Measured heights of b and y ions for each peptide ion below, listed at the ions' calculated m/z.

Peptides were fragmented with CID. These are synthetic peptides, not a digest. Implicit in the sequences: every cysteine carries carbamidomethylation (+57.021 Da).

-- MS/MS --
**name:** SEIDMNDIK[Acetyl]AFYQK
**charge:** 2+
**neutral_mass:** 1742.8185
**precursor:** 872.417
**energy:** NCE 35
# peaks
	275.171  6 y2
	330.166  4 b3
	438.235  66 y3
	445.193  10 b4
	527.782  3 y8++
	576.233  11 b5
	584.803  1 y9++
	585.303  74 y4
	650.324  3 y10++
	653.803  1 b11++
	656.340  100 y5
	690.276  9 b6
	707.837  19 y11++
	764.379  41 y12++
	799.364  1 b13++
	805.303  17 b7
	826.446  95 y6
	828.901  2 y13++
	918.387  19 b8
	939.530  27 y7
	1054.557  41 y8
	1088.493  34 b9
	1159.530  32 b10
	1168.600  59 y9
	1299.640  23 y10
	1306.598  52 b11
	1414.667  32 y11
	1469.662  16 b12
	1527.751  4 y12
	1597.720  16 b13

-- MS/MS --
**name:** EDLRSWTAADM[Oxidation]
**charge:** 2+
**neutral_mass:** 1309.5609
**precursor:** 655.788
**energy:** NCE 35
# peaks
	245.077  7 b2
	281.080  60 y2
	352.117  52 y3
	358.161  6 b3
	394.190  2 b6++
	423.154  50 y4
	477.211  2 y8++
	480.233  3 b8++
	514.262  19 b4
	515.751  8 b9++
	524.202  65 y5
	533.753  10 y9++
	573.265  25 b10++
	591.266  10 y10++
	601.294  12 b5
	710.281  8 y6
	787.373  55 b6
	797.313  19 y7
	888.421  64 b7
	953.415  7 y8
	959.458  88 b8
	1030.495  100 b9
	1066.499  5 y9
	1145.522  48 b10

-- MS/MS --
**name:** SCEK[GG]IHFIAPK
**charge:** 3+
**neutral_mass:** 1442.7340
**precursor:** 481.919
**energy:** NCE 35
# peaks
	147.113  3 y1
	244.166  15 y2
	248.070  24 b2
	288.181  1 y5++
	315.203  10 y3
	356.711  23 y6++
	377.113  6 b3
	413.253  14 y7++
	428.287  13 y4
	435.200  9 b6++
	508.735  4 b7++
	534.322  42 y8++
	565.277  5 b8++
	575.355  22 y5
	598.843  100 y9++
	600.795  25 b9++
	619.250  5 b4
	649.322  9 b10++
	678.858  19 y10++
	712.414  9 y6
	732.334  3 b5
	825.498  5 y7
	1200.583  1 b9

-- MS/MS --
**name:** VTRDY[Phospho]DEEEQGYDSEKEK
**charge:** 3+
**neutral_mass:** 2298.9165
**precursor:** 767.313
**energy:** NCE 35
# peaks
	276.155  4 y2
	310.666  1 y5++
	357.224  4 b3
	368.180  2 y6++
	404.250  10 y3
	415.658  2 b6++
	449.711  4 y7++
	472.251  5 b4
	478.222  16 y8++
	480.179  5 b7++
	533.293  37 y4
	542.251  14 y9++
	544.700  11 b8++
	606.773  11 y10++
	609.222  17 b9++
	620.325  35 y5
	671.294  10 y11++
	673.251  9 b10++
	701.762  16 b11++
	715.281  11 b5
	735.352  100 y6
	735.815  65 y12++
	783.293  1 b12++
	793.329  2 y13++
	830.308  32 b6
	840.807  3 b13++
	884.323  3 b14++
	898.415  19 y7
	914.844  3 y14++
	948.844  2 b15++
	955.437  69 y8
	959.351  25 b7
	972.357  6 y15++
	1012.891  3 b16++
	1077.413  26 b17++
	1083.495  9 y9
	1088.393  38 b8
	1100.931  1 y17++
	1212.538  5 y10
	1217.436  31 b9
	1345.494  7 b10
	1402.516  5 b11
	1565.579  2 b12
	1680.606  2 b13